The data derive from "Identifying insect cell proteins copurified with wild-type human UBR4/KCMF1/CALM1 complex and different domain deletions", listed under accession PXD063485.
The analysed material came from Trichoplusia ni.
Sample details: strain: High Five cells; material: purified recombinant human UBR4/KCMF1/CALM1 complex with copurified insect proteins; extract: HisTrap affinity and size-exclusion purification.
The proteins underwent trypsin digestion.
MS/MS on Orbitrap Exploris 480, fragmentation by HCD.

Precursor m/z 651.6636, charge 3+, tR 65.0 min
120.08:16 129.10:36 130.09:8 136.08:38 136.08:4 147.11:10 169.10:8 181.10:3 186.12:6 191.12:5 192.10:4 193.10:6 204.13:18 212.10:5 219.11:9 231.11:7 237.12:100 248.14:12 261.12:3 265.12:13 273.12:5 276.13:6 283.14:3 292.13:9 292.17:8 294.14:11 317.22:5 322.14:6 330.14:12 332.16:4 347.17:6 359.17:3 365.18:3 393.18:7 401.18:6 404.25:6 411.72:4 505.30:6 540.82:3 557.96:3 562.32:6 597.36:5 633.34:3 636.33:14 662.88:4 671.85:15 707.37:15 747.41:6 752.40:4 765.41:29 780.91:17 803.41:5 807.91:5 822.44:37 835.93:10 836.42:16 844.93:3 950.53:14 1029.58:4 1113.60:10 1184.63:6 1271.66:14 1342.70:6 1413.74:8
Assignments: no assignments
Rank 1: none found
Neutral mass: 1951.969 Da